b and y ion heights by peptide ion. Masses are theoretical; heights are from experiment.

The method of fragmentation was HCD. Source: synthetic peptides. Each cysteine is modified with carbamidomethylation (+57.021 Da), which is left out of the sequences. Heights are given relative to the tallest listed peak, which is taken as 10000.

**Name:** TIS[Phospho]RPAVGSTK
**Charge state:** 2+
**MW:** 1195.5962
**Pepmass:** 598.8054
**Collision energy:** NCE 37
* {147.113, 10000} <y1>
* {215.139, 700} <b2>
* {248.160, 5400} <y2>
* {335.193, 1200} <y3>
* {392.214, 3401} <y4>
* {408.240, 600} <y8 2+>
* {491.282, 1400} <y5>
* {562.320, 400} <y6>
* {659.372, 3501} <y7>

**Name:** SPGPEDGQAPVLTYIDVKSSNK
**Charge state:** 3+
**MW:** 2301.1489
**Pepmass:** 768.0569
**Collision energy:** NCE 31
* {147.113, 1461} <y1>
* {185.092, 1461} <b2>
* {242.114, 674} <b3>
* {261.156, 450} <y2>
* {331.695, 450} <y6 2+>
* {348.188, 450} <y3>
* {389.209, 450} <y7 2+>
* {435.220, 2698} <y4>
* {445.751, 1236} <y8 2+>
* {468.209, 562} <b5>
* {527.282, 1910} <y9 2+>
* {563.315, 2360} <y5>
* {577.806, 2023} <y10 2+>
* {583.236, 787} <b6>
* {634.348, 1461} <y11 2+>
* {662.383, 2698} <y6>
* {732.409, 2810} <y13 2+>
* {777.410, 6406} <y7>
* {831.957, 225} <y15 2+>
* {839.353, 10000} <b9>
* {860.467, 674} <y16 2+>
* {890.494, 5508} <y8>
* {917.981, 562} <y17 2+>
* {1031.029, 450} <y19 2+>
* {1035.474, 5620} <b11>
* {1053.557, 4719} <y9>
* {1059.539, 899} <y20 2+>
* {1148.558, 1236} <b12>
* {1154.605, 6182} <y10>
* {1249.606, 787} <b13>
* {1267.689, 2360} <y11>
* {1366.758, 337} <y12>
* {1412.669, 337} <b14>
* {1463.810, 1236} <y13>

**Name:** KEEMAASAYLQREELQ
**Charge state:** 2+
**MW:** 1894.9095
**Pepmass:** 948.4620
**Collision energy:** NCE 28
* {147.076, 1111} <y1>
* {258.145, 1111} <b2>
* {387.187, 1111} <b3>
* {518.228, 2222} <b4>
* {589.265, 2222} <b5>
* {660.302, 2222} <b6>
* {674.347, 2222} <y5>
* {747.334, 1111} <b7>
* {754.364, 1111} <b13 2+>
* {802.405, 2222} <y6>
* {818.371, 1111} <b8>
* {818.885, 5557} <b14 2+>
* {875.427, 10000} <b15 2+>
* {915.489, 3333} <y7>
* {981.435, 1111} <b9>
* {1078.553, 3333} <y8>
* {1149.590, 3333} <y9>
* {1236.622, 4443} <y10>
* {1307.659, 3333} <y11>
* {1378.696, 2222} <y12>

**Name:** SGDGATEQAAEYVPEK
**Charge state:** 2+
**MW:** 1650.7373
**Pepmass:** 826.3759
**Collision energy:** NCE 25
* {145.061, 100} <b2>
* {147.113, 400} <y1>
* {260.088, 400} <b3>
* {276.155, 200} <y2>
* {317.109, 300} <b4>
* {373.208, 10000} <y3>
* {388.146, 1100} <b5>
* {472.277, 1300} <y4>
* {489.194, 500} <b6>
* {618.237, 400} <b7>
* {635.340, 700} <y5>
* {746.295, 500} <b8>
* {764.383, 800} <y6>
* {835.420, 1400} <y7>
* {888.369, 400} <b10>
* {906.457, 1700} <y8>
* {1017.412, 400} <b11>
* {1034.515, 1500} <y9>
* {1163.558, 1300} <y10>
* {1180.475, 700} <b12>
* {1264.606, 2200} <y11>
* {1279.544, 1700} <b13>
* {1335.643, 200} <y12>
* {1392.664, 200} <y13>

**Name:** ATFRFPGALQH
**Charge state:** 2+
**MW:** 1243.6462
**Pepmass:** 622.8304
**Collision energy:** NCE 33
* {156.077, 10000} <y1>
* {173.092, 200} <b2>
* {284.135, 600} <y2>
* {397.219, 600} <y3>
* {424.724, 300} <b8 2+>
* {476.262, 1700} <b4>
* {481.266, 200} <b9 2+>
* {622.331, 1801} <y6>
* {623.330, 4600} <b5>
* {769.399, 300} <y7>
* {777.404, 600} <b7>
* {848.441, 3101} <b8>
* {961.525, 3701} <b9>
* {1072.569, 200} <y9>
* {1089.584, 4700} <b10>

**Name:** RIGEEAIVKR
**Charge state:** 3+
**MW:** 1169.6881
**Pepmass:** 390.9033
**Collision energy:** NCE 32
* {175.119, 6699} <y1>
* {201.645, 400} <y3 2+>
* {258.187, 500} <y4 2+>
* {270.192, 600} <b2>
* {293.705, 400} <y5 2+>
* {303.214, 3201} <y2>
* {327.214, 1300} <b3>
* {402.282, 10000} <y3>
* {434.748, 800} <b8 2+>
* {456.257, 5898} <b4>
* {515.366, 4099} <y4>
* {585.299, 7700} <b5>
* {586.404, 1899} <y5>
* {656.336, 4900} <b6>
* {715.446, 500} <y6>
* {769.420, 700} <b7>

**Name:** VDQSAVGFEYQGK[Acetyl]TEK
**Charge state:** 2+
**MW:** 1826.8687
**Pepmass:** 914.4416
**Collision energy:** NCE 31
* {147.113, 300} <y1>
* {215.103, 600} <b2>
* {276.155, 400} <y2>
* {343.161, 1400} <b3>
* {377.203, 1300} <y3>
* {501.230, 2100} <b5>
* {547.309, 400} <y4>
* {600.299, 400} <b6>
* {604.330, 3000} <y5>
* {732.389, 1200} <y6>
* {895.452, 2700} <y7>
* {1024.495, 1700} <y8>
* {1171.563, 1899} <y9>
* {1228.584, 10000} <y10>
* {1327.653, 4299} <y11>
* {1398.690, 1000} <y12>
* {1485.722, 1000} <y13>